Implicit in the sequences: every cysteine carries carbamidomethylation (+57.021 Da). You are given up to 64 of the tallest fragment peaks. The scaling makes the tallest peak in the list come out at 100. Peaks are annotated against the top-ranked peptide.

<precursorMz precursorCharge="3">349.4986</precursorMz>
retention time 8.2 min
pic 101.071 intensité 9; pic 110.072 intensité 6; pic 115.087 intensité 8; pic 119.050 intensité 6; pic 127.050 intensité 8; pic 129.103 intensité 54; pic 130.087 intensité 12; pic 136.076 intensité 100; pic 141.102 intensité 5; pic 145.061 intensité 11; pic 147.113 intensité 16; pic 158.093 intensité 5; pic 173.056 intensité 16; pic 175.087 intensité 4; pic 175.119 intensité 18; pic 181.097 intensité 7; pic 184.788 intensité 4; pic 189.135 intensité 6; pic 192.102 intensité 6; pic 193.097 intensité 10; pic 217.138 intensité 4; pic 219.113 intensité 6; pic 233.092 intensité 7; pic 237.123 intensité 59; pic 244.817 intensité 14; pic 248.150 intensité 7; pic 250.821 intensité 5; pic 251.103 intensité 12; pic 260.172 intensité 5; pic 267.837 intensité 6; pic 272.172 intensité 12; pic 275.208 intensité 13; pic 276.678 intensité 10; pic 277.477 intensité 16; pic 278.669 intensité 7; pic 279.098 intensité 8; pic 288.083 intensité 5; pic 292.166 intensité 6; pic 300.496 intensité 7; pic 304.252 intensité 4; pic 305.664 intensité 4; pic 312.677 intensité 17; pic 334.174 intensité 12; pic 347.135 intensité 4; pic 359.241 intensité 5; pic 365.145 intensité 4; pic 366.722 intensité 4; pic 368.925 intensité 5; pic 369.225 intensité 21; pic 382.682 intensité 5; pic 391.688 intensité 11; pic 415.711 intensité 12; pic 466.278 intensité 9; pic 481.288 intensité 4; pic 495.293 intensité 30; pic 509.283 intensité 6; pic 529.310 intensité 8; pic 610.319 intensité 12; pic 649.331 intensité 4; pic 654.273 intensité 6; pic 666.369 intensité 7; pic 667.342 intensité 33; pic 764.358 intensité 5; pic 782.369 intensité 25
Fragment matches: y1 (147.113), y2 (275.208), y4 (495.293), y4++ (248.150), y5 (610.319), y5++ (305.664), y6 (667.342), y6++ (334.174), y7 (782.369), y7++ (391.688), y1-H2O (129.103), y1-NH3 (130.087), y6-H2O (649.331), y7-H2O (764.358), y7-H2O++ (382.682), a2 (237.123), internal DG-CO (145.061), internal DG (173.056), internal YD-CO (251.103), internal YD (279.098), internal DGD (288.083), internal YK (292.166), Y immonium (136.076)
Rank 1: TYDGDGYKK (99%)
Mods: none
Elemental formula: C46H67N11O17
Theoretical neutral mass: 1045.4716 Da
Precursor mass error: +2.2 ppm
Explained intensity: 59%
Species: Homo sapiens
Stretches of unproven order: T1-Y2, G6-Y7

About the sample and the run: organism=Homo sapiens. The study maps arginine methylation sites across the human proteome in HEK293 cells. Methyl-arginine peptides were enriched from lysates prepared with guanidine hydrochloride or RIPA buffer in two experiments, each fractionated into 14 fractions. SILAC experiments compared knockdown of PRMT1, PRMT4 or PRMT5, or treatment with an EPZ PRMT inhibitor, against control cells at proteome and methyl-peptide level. Sample conditions: strain: HEK293; material: cells; fraction: 06. The peptides result from digestion with trypsin. The data were collected using HCD fragmentation.